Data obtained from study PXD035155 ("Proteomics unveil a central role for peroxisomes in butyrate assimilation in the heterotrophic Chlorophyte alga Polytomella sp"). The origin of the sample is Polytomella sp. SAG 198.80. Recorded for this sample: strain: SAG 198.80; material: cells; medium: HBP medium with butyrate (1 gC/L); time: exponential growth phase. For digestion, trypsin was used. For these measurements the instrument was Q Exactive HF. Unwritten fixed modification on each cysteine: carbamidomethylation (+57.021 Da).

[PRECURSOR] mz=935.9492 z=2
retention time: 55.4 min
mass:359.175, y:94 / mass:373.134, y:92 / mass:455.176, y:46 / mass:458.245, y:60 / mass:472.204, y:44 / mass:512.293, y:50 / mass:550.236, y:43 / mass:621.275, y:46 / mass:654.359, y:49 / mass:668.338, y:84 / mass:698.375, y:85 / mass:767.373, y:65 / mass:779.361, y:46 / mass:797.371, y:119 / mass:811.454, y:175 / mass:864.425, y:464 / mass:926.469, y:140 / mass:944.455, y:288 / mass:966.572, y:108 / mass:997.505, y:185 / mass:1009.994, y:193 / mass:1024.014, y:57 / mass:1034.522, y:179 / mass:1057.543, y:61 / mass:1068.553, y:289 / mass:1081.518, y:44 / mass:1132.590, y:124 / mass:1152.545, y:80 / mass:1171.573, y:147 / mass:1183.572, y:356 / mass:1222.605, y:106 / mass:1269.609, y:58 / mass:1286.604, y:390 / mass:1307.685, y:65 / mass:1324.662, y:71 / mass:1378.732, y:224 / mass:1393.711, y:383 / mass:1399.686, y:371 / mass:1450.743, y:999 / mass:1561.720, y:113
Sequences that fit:
1. QDEVLDNIFEGYMAVK: near certain, 99%
Mods: none
Molecular formula: C83H127N19O28S
Theoretical neutral mass: 1869.8819 Da
Precursor mass error: +1.1 ppm
Matched intensity: 26%
Protein: Phosphate acetyltransferase (PPAR00522_LOCUS16379, A0A7S0VCB8)
Protein positions: 108-123
Measured neutral mass: 1869.884 Da
Fragment assignments:
1286.604 → y11
1399.686 → y12
944.455 → y8
1171.573 → y10
797.371 → y7
373.134 → b3
668.338 → y6
1057.543 → y9
455.176 → b4-NH3
779.361 → y7-H2O
472.204 → b4